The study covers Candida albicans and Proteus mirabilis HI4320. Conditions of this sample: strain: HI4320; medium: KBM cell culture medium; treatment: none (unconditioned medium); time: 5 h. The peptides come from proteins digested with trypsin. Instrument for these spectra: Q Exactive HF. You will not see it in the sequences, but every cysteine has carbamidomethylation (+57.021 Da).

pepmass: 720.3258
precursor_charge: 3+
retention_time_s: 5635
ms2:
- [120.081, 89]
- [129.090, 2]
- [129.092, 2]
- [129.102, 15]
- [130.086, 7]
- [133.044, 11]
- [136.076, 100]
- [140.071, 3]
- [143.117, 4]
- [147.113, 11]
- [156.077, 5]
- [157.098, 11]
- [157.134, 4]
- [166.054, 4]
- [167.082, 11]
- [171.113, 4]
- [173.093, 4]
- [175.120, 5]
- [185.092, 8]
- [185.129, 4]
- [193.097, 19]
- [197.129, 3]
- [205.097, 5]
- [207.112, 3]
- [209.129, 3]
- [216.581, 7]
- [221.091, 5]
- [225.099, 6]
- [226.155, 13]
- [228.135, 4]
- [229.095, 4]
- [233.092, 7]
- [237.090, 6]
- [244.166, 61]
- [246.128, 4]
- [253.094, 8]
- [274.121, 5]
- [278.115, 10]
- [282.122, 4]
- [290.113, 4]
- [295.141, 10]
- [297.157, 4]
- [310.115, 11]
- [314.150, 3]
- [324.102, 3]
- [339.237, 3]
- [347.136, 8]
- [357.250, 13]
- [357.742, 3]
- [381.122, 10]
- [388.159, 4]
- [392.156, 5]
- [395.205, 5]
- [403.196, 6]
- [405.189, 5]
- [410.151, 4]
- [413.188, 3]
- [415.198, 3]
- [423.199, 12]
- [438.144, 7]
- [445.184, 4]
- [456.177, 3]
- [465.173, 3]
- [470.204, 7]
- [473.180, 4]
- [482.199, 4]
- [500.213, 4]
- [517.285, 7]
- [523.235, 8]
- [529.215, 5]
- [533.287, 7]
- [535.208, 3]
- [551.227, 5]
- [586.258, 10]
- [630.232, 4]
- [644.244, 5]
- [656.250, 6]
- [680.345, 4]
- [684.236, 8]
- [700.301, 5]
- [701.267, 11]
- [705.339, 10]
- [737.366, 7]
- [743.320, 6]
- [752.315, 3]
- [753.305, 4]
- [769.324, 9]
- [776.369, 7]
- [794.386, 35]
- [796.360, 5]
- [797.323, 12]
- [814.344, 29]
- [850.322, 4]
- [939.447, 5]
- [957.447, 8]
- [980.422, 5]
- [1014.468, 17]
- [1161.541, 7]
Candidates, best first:
1) IGDHYNNPSFGYGGYCLPK (prob. 0.99)
Elemental formula: C98H135N25O29S
Mass error: -1.0 ppm
Share of listed intensity explained: 71%
Backbone bonds with an ion: 15 of 18
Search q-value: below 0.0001
Protein match: UDP-glucose 6-dehydrogenase (A0A385JNG7)
Position in protein: 238-256
Observed mass: 2157.956 Da
Assignments: 136.076: Y immonium, 120.081: F immonium, 244.166: y2, 794.386: y7, 814.344: b7, 193.097: int(GY-CO), 1014.468: y9, 129.102: y1-H2O, 226.155: y2-H2O, 357.250: y3, 423.199: b4, 797.323: b7-NH3, 147.113: y1, 157.098: int(PS-CO), 133.044: C(cam) immonium, 310.115: int(GDH), 167.082: int(PS-H2O), 278.115: int(YN), 586.258: b5, 381.122: int(GYC), 957.447: y8, 253.094: int(DH), 185.092: int(PS), 1161.541: y10, 737.366: y6, 130.086: y1-NH3, 438.144: int(GGYC), 517.285: y4, 225.099: int(DH-CO), 700.301: b6, 392.156: int(YNN), 980.422: b9-H2O, 205.097: int(FG), 529.215: int(HYNN), 395.205: a4, 405.189: b4-H2O, 221.091: int(GY), 274.121: int(CL), 246.128: int(CL-CO), 171.113: b2, 473.180: int(GDHY), 229.095: int(NN), 143.117: a2, 680.345: y5, 324.102: int(YC), 339.237: y3-H2O